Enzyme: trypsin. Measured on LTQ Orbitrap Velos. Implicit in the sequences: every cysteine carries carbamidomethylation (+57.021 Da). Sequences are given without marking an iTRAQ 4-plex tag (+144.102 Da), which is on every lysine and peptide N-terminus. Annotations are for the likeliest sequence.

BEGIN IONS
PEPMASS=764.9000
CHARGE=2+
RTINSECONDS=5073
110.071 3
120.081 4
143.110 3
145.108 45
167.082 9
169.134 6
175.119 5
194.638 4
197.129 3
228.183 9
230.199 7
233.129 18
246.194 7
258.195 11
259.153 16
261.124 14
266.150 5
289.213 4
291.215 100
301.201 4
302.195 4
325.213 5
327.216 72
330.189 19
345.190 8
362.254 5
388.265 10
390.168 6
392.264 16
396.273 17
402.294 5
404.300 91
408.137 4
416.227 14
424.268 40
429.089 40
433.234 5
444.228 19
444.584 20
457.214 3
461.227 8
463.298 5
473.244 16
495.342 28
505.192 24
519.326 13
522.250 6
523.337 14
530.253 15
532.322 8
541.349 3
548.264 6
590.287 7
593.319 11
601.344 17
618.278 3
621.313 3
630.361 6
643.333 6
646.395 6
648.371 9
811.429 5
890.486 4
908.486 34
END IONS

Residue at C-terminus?
K, that is, lysine.

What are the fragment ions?
291.22 y1+, 404.30 y2+, 519.33 y3+, 648.37 y4+, 811.43 y5+, 908.49 y6+, 258.20 b1+, 522.25 b3+, 621.31 b4+, 630.36 y4-H2O+, 890.49 y6-H2O+, 327.22 b2-H3PO4+, 424.27 b3-H3PO4+, 523.34 b4-H3PO4+, 230.20 a1+, 593.32 a4+, 169.13 int PV-CO, 197.13 int PV, 233.13 int PY-CO, 261.12 int PY, 390.17 int PYE, 505.19 int PYED, 618.28 int PYEDL

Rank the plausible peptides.
IS(ph)PVPYEDLK - almost certain

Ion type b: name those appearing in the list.
b1, b3 and b4.

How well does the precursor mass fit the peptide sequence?
m/z calculated: 764.8988. Resulting error: +1.6 ppm.

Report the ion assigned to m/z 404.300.
Identity of m/z 404.300: y2+ - the last 2 residues (LK), charge 1+.